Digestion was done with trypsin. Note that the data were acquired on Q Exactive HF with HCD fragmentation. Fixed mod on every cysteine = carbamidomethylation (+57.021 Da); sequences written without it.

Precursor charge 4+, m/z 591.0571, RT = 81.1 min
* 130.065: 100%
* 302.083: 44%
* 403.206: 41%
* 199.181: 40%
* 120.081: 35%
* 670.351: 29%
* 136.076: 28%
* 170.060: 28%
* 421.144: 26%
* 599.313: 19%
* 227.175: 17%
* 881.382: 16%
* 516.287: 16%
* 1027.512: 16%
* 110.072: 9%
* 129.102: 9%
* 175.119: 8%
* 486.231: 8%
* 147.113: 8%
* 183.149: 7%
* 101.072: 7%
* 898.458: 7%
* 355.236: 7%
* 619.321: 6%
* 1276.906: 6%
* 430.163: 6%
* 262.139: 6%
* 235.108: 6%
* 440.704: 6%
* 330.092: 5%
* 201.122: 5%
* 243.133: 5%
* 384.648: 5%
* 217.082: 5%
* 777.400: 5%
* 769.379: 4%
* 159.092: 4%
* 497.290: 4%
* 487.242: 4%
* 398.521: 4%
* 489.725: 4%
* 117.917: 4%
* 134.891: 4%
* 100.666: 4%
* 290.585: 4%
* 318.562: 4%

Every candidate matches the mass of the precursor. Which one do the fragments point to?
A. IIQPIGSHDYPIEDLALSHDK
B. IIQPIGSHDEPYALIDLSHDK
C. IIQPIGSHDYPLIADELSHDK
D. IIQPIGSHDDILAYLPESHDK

Candidate A.

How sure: firm
Peak labels: 101.072: Q immonium, 110.072: H immonium, 129.102: y1-18, 136.076: Y immonium, 147.113: y1, 199.181: a2, 227.175: b2, 235.108: y4-17^2+, 262.139: y2, 355.236: b3, 486.231: y4, 599.313: y5, 619.321: y11^2+, 670.351: y6, 898.458: y8, 1027.512: y9